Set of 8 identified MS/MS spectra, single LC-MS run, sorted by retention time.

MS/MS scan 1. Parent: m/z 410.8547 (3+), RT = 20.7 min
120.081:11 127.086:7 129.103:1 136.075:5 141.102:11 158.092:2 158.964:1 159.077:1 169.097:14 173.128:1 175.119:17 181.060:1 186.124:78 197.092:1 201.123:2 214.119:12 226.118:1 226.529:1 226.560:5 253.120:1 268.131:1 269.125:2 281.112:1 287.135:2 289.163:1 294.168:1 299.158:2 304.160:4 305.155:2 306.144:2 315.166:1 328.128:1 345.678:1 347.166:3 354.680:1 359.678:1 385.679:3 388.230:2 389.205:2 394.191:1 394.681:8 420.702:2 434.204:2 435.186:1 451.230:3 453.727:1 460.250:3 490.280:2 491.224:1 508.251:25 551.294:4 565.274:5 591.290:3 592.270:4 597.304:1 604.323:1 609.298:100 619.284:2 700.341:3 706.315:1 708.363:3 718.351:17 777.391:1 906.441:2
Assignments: 175.12 = y1, 347.17 = y3, 460.25 = y4, 597.30 = y5, 299.16 = y5^2, 420.70 = y7^2, 158.09 = y1-NH3, 120.08 = imm(F)
Proposed peptide: ENFNEHLGDR, high, 90%

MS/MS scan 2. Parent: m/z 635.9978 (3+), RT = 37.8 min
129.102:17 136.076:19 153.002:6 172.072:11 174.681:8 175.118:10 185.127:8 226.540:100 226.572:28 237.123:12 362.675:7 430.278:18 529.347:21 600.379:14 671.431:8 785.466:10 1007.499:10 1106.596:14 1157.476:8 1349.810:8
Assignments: 175.12 = y1, 430.28 = y4, 529.35 = y5, 600.38 = y6, 671.43 = y7, 785.47 = y8, 1106.60 = y11, 172.07 = b2, 136.08 = imm(Y)
Proposed peptide: NGDTANKVGTYNAAVLAAR, high, 90%

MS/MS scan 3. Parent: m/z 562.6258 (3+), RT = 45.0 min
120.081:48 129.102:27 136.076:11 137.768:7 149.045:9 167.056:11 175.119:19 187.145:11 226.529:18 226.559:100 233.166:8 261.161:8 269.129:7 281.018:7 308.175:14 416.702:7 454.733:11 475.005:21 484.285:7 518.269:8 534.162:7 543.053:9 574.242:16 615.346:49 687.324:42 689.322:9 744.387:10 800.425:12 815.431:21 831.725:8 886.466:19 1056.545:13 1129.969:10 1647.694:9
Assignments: 175.12 = y1, 615.35 = y5, 308.18 = y5^2, 744.39 = y6, 815.43 = y7, 886.47 = y8, 574.24 = b5, 687.32 = b6
Proposed peptide: RAC[Carbamidomethyl]DAIIAAEPEITR, very high, 99%

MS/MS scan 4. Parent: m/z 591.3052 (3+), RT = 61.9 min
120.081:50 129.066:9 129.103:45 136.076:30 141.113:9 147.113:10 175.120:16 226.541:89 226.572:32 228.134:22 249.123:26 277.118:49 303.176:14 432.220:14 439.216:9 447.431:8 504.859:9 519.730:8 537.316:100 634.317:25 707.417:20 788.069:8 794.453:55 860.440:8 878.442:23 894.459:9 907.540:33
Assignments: 175.12 = y1, 303.18 = y3, 432.22 = y4, 634.32 = y6, 878.44 = y8, 228.13 = b2, 894.46 = b7, 860.44 = y8-H2O, 120.08 = imm(F), 136.08 = imm(Y)
Proposed peptide: INVFKEYPFTTEGAR, high, 90%

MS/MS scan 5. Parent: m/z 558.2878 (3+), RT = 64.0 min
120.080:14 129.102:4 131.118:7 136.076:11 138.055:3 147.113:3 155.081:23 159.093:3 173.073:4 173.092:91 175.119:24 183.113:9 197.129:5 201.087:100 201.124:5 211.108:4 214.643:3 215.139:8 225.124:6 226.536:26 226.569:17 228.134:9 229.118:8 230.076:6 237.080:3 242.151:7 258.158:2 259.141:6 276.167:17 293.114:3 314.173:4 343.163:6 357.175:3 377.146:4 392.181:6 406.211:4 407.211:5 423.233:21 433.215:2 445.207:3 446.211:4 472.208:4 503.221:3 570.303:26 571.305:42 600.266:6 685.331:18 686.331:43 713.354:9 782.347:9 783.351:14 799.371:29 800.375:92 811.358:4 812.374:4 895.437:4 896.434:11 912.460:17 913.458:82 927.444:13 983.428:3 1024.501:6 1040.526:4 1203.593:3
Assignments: 175.12 = y1, 472.21 = y3, 600.27 = y4, 713.35 = y5, 357.18 = y5^2, 927.44 = y7, 1040.53 = y8, 1203.59 = y9, 242.15 = b2, 225.12 = b2-NH3, 136.08 = imm(Y)
Proposed peptide: LQVEYIDVLQC[Carbamidomethyl]HR, high, 90%
Further peaks fit a co-eluting peptide: AELNDFFTR (2+), giving 201.09 = b2, 276.17 = y2, 314.17 = b3, 423.23 = y3, 570.30 = y4, 685.33 = y5, 799.37 = y6, 912.46 = y7

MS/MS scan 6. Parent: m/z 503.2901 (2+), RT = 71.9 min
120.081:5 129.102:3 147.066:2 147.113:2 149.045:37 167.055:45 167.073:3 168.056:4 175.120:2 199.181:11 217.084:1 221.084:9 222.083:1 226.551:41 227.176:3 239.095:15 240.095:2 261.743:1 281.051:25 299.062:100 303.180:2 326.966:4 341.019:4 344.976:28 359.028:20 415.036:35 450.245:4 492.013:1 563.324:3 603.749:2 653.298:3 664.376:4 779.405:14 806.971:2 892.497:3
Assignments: 175.12 = y1, 303.18 = y3, 450.25 = y4, 563.32 = y5, 664.38 = y6, 779.41 = y7, 892.50 = y8, 227.18 = b2, 199.18 = a2, 120.08 = imm(F)
Proposed peptide: LLDTLFGAR, high, 90%

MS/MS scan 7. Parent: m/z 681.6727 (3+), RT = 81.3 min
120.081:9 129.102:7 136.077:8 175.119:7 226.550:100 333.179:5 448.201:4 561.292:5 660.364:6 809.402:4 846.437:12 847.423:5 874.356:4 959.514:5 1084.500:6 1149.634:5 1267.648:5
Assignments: 333.18 = y3, 448.20 = y4, 561.29 = y5, 660.36 = y6, 846.44 = y7, 959.51 = y8, 874.36 = b10, 1084.50 = b12, 129.10 = y1-H2O, 847.42 = b17-NH3^2
Proposed peptide: GGEDGGKADSPLLWVIDGEK, high, 90%

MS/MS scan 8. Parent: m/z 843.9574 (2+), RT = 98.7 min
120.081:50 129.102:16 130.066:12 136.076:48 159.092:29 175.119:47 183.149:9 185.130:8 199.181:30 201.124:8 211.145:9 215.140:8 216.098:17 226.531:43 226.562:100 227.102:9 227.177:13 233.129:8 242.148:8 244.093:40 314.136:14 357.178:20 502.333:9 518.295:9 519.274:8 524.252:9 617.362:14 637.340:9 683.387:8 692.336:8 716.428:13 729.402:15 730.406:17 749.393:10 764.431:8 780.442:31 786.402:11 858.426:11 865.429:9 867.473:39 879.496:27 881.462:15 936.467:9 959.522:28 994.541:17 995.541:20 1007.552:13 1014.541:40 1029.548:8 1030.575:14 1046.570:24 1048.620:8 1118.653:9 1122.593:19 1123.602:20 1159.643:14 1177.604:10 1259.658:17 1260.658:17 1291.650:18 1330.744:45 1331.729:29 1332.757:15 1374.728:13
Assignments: 175.12 = y1, 502.33 = y4, 617.36 = y5, 764.43 = y6, 1118.65 = y10, 1330.74 = y12, 244.09 = b2, 357.18 = b3, 216.10 = a2, 242.15 = int AGL, 120.08 = imm(F)
Proposed peptide: NELPDAGLIFDTLLR, very high, 99%

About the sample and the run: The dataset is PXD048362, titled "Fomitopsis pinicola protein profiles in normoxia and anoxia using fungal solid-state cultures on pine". Sample origin: Fomitopsis pinicola. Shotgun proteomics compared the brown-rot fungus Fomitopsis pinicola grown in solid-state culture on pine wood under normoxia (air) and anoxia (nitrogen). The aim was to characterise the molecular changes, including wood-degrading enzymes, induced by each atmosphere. Proteolysis was carried out with trypsin. The spectra were recorded on Orbitrap Exploris 480.